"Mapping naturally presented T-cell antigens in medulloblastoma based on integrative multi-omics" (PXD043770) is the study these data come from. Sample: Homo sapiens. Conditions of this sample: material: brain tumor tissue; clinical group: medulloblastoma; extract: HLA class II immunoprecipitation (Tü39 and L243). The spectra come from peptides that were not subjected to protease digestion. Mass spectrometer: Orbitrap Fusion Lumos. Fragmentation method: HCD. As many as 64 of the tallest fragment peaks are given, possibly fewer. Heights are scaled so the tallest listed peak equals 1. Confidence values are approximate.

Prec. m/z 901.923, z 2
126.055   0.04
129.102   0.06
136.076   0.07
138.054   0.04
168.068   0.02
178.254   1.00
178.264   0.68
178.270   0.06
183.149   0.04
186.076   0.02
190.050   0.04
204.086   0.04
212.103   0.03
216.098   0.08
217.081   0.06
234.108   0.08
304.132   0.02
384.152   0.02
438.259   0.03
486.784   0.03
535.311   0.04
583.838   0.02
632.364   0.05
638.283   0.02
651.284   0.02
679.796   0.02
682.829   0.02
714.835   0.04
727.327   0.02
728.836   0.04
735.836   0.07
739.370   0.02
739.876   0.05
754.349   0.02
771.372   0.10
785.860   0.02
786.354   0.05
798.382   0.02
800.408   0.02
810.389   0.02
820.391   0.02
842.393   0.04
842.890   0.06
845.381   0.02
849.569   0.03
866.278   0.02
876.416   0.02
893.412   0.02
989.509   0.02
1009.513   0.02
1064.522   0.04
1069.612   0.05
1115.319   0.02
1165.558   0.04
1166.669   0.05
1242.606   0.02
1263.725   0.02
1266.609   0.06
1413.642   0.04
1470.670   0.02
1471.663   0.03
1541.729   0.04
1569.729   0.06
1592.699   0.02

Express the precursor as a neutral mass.
That works out to 1801.831 Da: (m/z − 1.00728) × 2.

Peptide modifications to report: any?
Yes, the peptide bears oxidation on M12.

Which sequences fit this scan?
1. LPNGDFRYTTTM[+15.9949]GVNT | 99%

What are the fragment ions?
{"136.076": "Y immonium", "183.149": "a2", "216.098": "y2-H2O", "217.081": "y2-NH3", "234.108": "y2", "304.132": "int. M[+15.9949]GV", "384.152": "int. PNGD", "638.283": "y6", "727.327": "b13-NH3++", "735.836": "b13++", "800.408": "b7", "842.393": "b15++", "842.890": "b15++ 13C", "845.381": "y15++", "893.412": "p-NH3++", "1064.522": "b9", "1165.558": "b10", "1242.606": "y11-CH4SO", "1266.609": "b11", "1413.642": "b12", "1470.670": "b13", "1569.729": "b14", "1592.699": "y14"}

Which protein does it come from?
Complement C1r subcomponent (C1R, P00736), residues 382 to 397.

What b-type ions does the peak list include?
b7, b9, b10, b11, b12, b13, b14 and b15.

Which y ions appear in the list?
y2, y6, y14 and y15.